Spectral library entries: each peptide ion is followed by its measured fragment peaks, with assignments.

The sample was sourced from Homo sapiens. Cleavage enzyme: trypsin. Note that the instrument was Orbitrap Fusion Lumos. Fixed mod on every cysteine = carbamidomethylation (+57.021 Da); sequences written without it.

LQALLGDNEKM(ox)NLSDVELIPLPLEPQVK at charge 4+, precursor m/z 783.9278
- 120.080 | 3
- 125.387 | 2
- 130.086 | 2 <y1-NH3>
- 131.118 | 8
- 136.075 | 10
- 147.112 | 4 <y1>
- 178.281 | 66
- 183.144 | 3
- 183.149 | 43 <internal IP-CO>
- 185.128 | 3 <internal AL>
- 191.373 | 2
- 198.822 | 2
- 201.123 | 3 <internal LS>
- 208.096 | 2
- 211.144 | 18 <internal IP>
- 215.139 | 3
- 220.107 | 2
- 225.123 | 6 <b2-NH3>
- 226.118 | 9 <internal PQ>
- 229.118 | 4 <internal VE>
- 233.774 | 2
- 241.164 | 2
- 242.149 | 23 <b2>
- 246.181 | 4 <y2>
- 296.161 | 3 <b3-NH3>
- 298.212 | 6 <internal ALL>
- 302.134 | 3 <internal SDV>
- 313.187 | 37 <b3>
- 317.710 | 2
- 320.068 | 2
- 325.186 | 8 <internal PQV>
- 332.837 | 2
- 340.186 | 11 <internal PLE>
- 344.143 | 3 <internal DVE>
- 383.301 | 3
- 398.276 | 8 <a4>
- 405.739 | 48 <y7^2>
- 409.244 | 4 <b4-NH3>
- 411.296 | 4
- 426.271 | 26 <b4>
- 431.177 | 5 <internal SDVE>
- 454.266 | 3 <y4-NH3>
- 461.844 | 3
- 466.268 | 3
- 471.292 | 64 <y4>
- 510.808 | 12 <y9^2>
- 511.360 | 5 <a5>
- 522.328 | 3 <b5-NH3>
- 531.678 | 2
- 539.355 | 15 <b5>
- 550.323 | 8 <internal PLPLE>
- 553.605 | 3
- 562.657 | 3
- 565.299 | 3 <internal PLEPQ>
- 567.350 | 4 <y10^2>
- 582.328 | 3 <y5-H2O>
- 600.334 | 8 <y5>
- 623.220 | 2
- 630.308 | 3
- 637.158 | 3
- 664.366 | 6 <internal PLEPQV>
- 672.335 | 5 <b12^2>
- 713.420 | 7 <y6>
- 720.866 | 3
- 728.877 | 8 <b13^2>
- 744.871 | 3
- 772.893 | 3
- 777.398 | 7
- 780.358 | 3
- 787.872 | 3
- 810.472 | 99 <y7>
- 820.902 | 3 <b15-H2O^2>
- 821.399 | 8 <b15-NH3^2>
- 823.893 | 4
- 829.906 | 22 <b15^2>
- 865.442 | 5 <y23^3>
- 874.504 | 4
- 879.443 | 4 <b16^2>
- 879.943 | 5 <b16^2+i>
- 887.420 | 6
- 912.453 | 3
- 918.400 | 6
- 921.459 | 4
- 923.556 | 8 <y8>
- 931.471 | 3
- 934.434 | 3
- 935.454 | 7 <b17-NH3^2>
- 943.961 | 11 <b17^2>
- 1000.504 | 6 <b18^2>
- 1020.608 | 100 <y9>
- 1031.479 | 3
- 1120.461 | 4
- 1133.691 | 5 <y10>
- 1219.521 | 4
- 1348.569 | 9
- 1399.658 | 3
- 1412.030 | 3
- 1456.744 | 4 <b13>
- 1461.646 | 7
- 1574.733 | 5
Probability: 0.99